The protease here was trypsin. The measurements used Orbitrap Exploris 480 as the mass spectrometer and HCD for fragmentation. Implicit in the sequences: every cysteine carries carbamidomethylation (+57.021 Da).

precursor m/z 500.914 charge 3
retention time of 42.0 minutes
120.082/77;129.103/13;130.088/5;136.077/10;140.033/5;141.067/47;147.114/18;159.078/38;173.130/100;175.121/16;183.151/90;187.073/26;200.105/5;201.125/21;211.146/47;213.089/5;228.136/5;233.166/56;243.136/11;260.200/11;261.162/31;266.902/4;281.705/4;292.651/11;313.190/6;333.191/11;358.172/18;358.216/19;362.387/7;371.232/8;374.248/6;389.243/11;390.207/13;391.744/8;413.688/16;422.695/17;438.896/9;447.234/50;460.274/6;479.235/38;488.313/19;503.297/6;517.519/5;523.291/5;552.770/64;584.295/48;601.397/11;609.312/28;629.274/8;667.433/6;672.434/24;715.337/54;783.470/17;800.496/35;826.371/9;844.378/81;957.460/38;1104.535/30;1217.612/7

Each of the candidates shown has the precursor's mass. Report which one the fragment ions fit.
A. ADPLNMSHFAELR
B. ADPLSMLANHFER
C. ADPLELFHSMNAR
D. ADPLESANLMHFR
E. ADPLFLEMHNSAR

Candidate E.

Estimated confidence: 0.99
Assigned peaks:
175.121,y(1)
333.191,y(3)
447.234,y(4)
584.295,y(5)
292.651,y(5) 2+
715.337,y(6)
358.172,y(6) 2+
844.378,y(7)
422.695,y(7) 2+
957.460,y(8)
479.235,y(8) 2+
1104.535,y(9)
552.770,y(9) 2+
1217.612,y(10)
609.312,y(10) 2+
438.896,y(11) 3+
187.073,b(2)
826.371,y(7)-H2O
413.688,y(7)-H2O 2+
159.078,a(2)
183.151,internal PL-CO
211.146,internal PL
213.089,internal DP
233.166,internal LF-CO
243.136,internal LE
261.162,internal LF
358.216,internal PLF
374.248,internal LFL
390.207,internal FLE
120.082,immonium F